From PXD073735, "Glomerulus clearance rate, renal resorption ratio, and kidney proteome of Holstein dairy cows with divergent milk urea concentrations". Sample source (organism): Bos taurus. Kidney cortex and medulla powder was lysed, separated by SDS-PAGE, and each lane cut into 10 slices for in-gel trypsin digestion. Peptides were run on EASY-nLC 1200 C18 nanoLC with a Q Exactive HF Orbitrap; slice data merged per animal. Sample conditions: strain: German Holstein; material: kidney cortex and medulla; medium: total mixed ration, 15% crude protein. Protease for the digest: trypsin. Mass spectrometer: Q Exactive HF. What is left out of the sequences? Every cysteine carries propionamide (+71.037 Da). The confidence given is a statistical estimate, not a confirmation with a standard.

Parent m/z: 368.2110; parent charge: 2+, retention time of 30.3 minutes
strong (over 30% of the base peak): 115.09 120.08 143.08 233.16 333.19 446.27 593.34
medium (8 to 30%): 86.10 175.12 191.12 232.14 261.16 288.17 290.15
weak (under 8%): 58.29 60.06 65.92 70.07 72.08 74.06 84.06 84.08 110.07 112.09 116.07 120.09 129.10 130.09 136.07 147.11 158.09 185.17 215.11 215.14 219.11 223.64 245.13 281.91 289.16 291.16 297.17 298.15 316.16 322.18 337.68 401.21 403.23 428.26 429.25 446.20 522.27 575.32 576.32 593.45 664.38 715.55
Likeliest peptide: AAFLTGR, probability 99%
Elemental formula: C33H54N10O9
Theoretical neutral mass: 734.4075 Da
Error: -0.1 ppm
Bonds covered: 6 of 6
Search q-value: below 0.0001
Order not fixed by the main ion series: none
Ions assigned: 175.12 -> y1; 232.14 -> y2; 333.19 -> y3; 446.27 -> y4; 223.64 -> y4^2+; 593.34 -> y5; 297.17 -> y5^2+; 664.38 -> y6; 143.08 -> b2; 290.15 -> b3; 403.23 -> b4; 158.09 -> y1-NH3; 215.11 -> y2-NH3; 316.16 -> y3-NH3; 428.26 -> y4-H2O; 429.25 -> y4-NH3; 575.32 -> y5-H2O; 576.32 -> y5-NH3; 288.17 -> y5-H2O^2+; 115.09 -> a2; 191.12 -> internal-AF-CO; 215.14 -> internal-LT; 219.11 -> internal-AF; 233.16 -> internal-FL-CO; 261.16 -> internal-FL; 74.06 -> immonium T; 86.10 -> immonium L/I; 112.09 -> immonium R-NH3; 120.08 -> immonium F